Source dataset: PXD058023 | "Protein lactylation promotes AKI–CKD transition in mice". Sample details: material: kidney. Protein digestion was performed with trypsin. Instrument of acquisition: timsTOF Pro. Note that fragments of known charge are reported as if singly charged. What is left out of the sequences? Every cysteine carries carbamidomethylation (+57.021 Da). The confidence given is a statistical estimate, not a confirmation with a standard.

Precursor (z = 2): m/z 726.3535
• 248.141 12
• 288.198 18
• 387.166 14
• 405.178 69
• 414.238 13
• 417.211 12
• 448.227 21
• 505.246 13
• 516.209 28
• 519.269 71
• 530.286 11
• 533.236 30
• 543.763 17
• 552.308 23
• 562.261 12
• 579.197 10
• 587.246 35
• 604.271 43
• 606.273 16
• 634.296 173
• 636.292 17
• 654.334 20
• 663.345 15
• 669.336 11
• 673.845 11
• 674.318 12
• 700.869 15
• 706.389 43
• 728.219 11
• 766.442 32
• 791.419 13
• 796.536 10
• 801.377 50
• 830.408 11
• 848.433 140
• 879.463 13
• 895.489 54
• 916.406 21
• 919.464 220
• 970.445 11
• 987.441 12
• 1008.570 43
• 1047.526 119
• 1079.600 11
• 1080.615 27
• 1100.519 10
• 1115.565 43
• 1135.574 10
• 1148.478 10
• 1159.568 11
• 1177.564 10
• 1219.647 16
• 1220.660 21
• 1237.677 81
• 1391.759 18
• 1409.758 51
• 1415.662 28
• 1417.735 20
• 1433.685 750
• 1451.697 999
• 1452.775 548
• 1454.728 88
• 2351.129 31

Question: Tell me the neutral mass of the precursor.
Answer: 1450.692 Da; that is (m/z − 1.00728) times 2.

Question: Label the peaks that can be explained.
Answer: y2+ +LR at 288.198, y3+ +C at 448.227, y4+ +A at 519.269, y5+ +D at 634.296, y6+ +K[+86.0368] at 848.433, y7+ +A at 919.464, y8+ +Q at 1047.526, b3+ +QFE at 405.178, b4+ +Q at 533.236, b5+ +A at 604.271, y6-H2O+ at 830.408, b3-H2O+ at 387.166, b4-NH3+ at 516.209, b5-NH3+ at 587.246, b6-NH3+ at 801.377, b7-NH3+ at 916.406, b8-NH3+ at 987.441, a2+ at 248.141, p+ at 1451.697

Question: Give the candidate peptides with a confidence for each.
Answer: QFEQAK[+86.0368]DACLR
ID confidence: 90%